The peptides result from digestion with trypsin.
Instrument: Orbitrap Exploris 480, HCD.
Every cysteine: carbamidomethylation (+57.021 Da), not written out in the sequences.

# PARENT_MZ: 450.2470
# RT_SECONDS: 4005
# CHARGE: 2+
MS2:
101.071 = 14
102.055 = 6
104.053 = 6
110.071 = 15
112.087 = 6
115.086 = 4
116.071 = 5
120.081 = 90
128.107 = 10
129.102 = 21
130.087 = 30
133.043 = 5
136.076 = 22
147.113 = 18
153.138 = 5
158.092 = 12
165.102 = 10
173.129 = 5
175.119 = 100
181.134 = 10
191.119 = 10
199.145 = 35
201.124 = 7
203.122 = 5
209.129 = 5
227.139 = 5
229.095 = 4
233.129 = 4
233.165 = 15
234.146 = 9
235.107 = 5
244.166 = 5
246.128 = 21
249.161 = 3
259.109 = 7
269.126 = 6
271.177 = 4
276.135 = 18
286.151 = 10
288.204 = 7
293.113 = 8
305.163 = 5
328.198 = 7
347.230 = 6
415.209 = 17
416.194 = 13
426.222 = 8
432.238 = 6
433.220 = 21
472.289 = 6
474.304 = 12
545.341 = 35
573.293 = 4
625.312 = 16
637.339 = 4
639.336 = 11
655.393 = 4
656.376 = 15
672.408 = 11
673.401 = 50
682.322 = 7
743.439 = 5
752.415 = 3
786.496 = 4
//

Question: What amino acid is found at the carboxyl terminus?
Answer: Lysine [K].

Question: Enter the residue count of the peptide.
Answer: A total of 7 residues.

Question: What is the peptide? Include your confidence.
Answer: FLYEISK
Conf.: 98%

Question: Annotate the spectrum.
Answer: 102.055: imm. E, 120.081: imm. F, 129.102: y1-H2O, 130.087: y1-NH3, 136.076: imm. Y, 147.113: y1, 233.165: a2, 234.146: y2, 347.230: y3, 639.336: y5, 752.415: y6

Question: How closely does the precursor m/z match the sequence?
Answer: The expected m/z is 450.2473, making the error -0.6 ppm.

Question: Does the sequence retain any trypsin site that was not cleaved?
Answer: None were missed.